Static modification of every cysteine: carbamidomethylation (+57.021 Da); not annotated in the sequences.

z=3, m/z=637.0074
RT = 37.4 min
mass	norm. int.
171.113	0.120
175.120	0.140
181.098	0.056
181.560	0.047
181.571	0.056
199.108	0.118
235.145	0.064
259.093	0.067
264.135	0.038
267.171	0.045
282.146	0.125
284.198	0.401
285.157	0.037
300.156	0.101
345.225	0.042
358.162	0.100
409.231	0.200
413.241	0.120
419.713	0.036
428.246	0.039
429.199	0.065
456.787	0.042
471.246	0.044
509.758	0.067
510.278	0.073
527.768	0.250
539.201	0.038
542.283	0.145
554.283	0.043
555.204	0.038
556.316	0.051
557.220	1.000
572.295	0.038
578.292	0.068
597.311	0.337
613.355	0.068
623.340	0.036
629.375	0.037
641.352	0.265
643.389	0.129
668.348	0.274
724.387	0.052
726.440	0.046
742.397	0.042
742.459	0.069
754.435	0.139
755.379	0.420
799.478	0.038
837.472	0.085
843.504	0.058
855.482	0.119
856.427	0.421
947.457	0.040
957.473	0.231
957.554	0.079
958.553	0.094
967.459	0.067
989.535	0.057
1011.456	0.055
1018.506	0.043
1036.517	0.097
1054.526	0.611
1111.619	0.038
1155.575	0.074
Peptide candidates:
1. LK[+42.0106]EEVLTPTTSASTPHR: tentative
2. [+42.0106]-LKEEVLTPTTSASTPHR: tentative
Protein: Low affinity vacuolar monovalent cation/H(+) antiporter (VNX1, P42839)
Protein positions: 20-36
Neutral mass: 1908.000 Da
Peaks accounted for, taking the likeliest candidate: y1 = 175.120, y3 = 409.231, y4 = 510.278, y5 = 597.311, y6 = 668.348, y7 = 755.379, y8 = 856.427, y9 = 957.473, y10 = 1054.526, y10²⁺ = 527.768, y11 = 1155.575, y11²⁺ = 578.292, b2 = 284.198, b3 = 413.241, b4 = 542.283, b5 = 641.352, b6 = 754.435, b7 = 855.482, b7²⁺ = 428.246, y8-H2O²⁺ = 419.713, y10-H2O = 1036.517, b2-NH3 = 267.171, b5-H2O = 623.340, b7-H2O = 837.472, a5 = 613.355, a6 = 726.440, TP-CO internal = 171.113, TP-H2O internal = 181.098, TP internal = 199.108, EE internal = 259.093, K[+42.0106]E-H2O internal = 282.146, K[+42.0106]E internal = 300.156, EEV internal = 358.162, K[+42.0106]EE internal = 429.199, EEVL internal = 471.246

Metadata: organism=Saccharomyces cerevisiae. Proteins were proteolysed with trypsin. Measured on Orbitrap Eclipse (HCD).